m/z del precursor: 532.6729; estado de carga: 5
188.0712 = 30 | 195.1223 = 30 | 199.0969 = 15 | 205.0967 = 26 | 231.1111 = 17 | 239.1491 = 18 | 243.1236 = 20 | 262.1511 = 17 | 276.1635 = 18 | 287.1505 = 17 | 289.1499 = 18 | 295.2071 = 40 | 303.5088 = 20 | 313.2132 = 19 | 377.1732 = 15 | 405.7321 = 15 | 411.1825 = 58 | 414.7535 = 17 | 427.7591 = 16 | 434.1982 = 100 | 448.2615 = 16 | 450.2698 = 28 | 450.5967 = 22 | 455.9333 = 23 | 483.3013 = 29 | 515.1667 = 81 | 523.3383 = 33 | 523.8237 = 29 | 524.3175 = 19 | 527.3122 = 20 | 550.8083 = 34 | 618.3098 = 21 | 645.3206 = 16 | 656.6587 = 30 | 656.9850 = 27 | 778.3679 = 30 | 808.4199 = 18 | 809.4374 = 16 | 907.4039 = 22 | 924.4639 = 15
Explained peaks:
m/z 262.1511: y2
m/z 377.1732: y3
m/z 434.1982: y4
m/z 778.3679: y8
m/z 907.4039: y9
m/z 618.3098: y17^3+
m/z 656.6587: y18^3+
Peptide: YTKSVIDLRPEDVVHESGSLGDRS
P(correct): 90%
Other possibilities: none
Modified residues: none
Monoisotopic mass: 2658.3249 Da
Error: +1.2 ppm
Share of listed intensity explained: 22%
Cleavages seen: 7 of 23
Protein: Synaptotagmin-like protein 4 (SYTL4, Q96C24)
Location: 271-294
Protein's organism: Homo sapiens

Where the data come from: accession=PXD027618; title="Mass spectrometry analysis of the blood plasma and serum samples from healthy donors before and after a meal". The biological material was derived from Homo sapiens. Serum mixed with guanidine hydrochloride; peptides separated from proteins by 10 kDa ultrafiltration; desalted on C18 SPE; nano-LC-MS/MS on Q Exactive HF, label-free. Sample conditions: material: blood serum; clinical group: healthy; extract: endogenous peptides (below 10 kDa ultrafiltrate, C18 desalted). Undigested sample; no protease applied. Mass spectrometer: Q Exactive HF.